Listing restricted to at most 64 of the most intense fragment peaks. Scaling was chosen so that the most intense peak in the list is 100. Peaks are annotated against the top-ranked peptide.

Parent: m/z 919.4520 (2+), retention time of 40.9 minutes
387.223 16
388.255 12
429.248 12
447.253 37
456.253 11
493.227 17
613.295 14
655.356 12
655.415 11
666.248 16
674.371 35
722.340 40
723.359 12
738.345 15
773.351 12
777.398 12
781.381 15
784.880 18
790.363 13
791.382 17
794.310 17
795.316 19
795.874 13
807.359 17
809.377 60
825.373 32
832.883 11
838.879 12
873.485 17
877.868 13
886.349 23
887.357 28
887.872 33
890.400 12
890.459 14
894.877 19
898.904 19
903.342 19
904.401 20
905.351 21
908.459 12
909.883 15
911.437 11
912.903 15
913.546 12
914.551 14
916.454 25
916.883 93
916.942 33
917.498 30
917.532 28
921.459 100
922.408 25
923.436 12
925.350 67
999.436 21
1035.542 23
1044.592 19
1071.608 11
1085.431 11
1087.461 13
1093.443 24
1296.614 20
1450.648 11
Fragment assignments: y3 (388.255); y11++ (655.356); b5 (666.248); b6 (794.310); y8 (913.546); b7 (925.350); y9 (1044.592); b9 (1093.443); b12 (1450.648)
Shortlist: {"SYDYHQMPAPFIQIK": "highly likely"}
Formula: C86H124N20O23S | Mass error: +1.4 ppm | Bonds covered: 6 of 14

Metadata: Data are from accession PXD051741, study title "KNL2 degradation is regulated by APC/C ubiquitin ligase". The sample derives from Arabidopsis thaliana. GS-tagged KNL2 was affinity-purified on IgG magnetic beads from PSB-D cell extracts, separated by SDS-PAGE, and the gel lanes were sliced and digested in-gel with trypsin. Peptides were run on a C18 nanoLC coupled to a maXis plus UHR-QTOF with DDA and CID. Conditions of this sample: extract: IgG bead affinity purification, in-gel tryptic digest. Enzyme: trypsin. The measurements were made on maXis.